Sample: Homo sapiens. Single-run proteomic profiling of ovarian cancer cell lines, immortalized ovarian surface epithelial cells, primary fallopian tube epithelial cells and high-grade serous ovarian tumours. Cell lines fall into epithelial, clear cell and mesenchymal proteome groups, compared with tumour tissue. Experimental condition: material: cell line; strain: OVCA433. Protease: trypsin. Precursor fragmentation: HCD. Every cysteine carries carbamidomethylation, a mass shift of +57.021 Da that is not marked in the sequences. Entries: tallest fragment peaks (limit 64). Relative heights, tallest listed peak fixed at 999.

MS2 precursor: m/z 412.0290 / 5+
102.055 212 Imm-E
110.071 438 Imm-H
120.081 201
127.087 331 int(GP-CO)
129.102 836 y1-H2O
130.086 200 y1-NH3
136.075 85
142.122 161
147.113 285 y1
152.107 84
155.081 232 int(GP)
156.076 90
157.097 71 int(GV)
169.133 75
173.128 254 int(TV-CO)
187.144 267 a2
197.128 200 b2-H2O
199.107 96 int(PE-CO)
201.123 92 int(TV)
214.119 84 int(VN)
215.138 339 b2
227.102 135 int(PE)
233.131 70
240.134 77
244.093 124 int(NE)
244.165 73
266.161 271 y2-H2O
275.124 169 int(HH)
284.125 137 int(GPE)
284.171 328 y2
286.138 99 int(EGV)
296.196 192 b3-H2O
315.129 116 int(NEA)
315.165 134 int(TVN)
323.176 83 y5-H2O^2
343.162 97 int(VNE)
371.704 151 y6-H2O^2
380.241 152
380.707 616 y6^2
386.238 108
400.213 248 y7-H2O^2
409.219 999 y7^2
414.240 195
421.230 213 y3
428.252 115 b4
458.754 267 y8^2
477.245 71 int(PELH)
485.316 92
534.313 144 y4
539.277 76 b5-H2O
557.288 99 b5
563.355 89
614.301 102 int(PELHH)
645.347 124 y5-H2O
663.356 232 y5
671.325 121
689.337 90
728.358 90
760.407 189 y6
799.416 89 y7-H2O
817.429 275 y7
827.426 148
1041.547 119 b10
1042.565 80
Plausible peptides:
  LTVNEAVKEGVVGPELHHK - high, 99%
Modified residues: none | Formula: C91H150N26O28 | Calculated monoisotopic mass: 2055.1113 Da | Precursor mass error: -1.3 ppm | Matched intensity: 83% | Backbone bonds with an ion: 12 of 18 | Precursor neutral mass: 2055.109 Da | Order not shown by the fragments: L1-T2, V3-N4, A6-G10